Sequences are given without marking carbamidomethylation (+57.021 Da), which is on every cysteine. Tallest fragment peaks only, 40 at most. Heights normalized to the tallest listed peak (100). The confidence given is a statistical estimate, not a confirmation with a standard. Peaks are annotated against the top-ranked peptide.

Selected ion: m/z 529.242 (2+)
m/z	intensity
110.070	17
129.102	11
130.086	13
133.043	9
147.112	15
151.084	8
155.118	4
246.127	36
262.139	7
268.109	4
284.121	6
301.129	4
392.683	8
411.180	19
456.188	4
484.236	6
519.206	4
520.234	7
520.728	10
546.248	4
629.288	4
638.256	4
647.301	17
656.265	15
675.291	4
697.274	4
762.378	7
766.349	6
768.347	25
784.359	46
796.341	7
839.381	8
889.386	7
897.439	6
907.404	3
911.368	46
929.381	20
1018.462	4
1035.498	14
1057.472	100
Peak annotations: y1 = 147.112, y2 = 284.121, y4 = 484.236, y5 = 647.301, y6 = 784.359, y6^2+ = 392.683, y7 = 897.439, b3 = 411.180, b5 = 675.291, b7 = 911.368, b7^2+ = 456.188, y1-H2O = 129.102, y1-NH3 = 130.086, y5-H2O = 629.288, y6-H2O = 766.349, a1 = 133.043, a2 = 246.127, precursor-H2O^2+ = 520.234, precursor-NH3^2+ = 520.728, precursor = 1057.472, internal HY = 301.129, Imm-H = 110.070
Suggested sequence: CLHYTVDK, carrying a sodium ion in place of a proton (+21.982 Da) at an undetermined site 0.90

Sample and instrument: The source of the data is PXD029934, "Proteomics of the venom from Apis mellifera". Origin (species): Apis mellifera. The digest was prepared with trypsin. MS used: Q Exactive HF-X.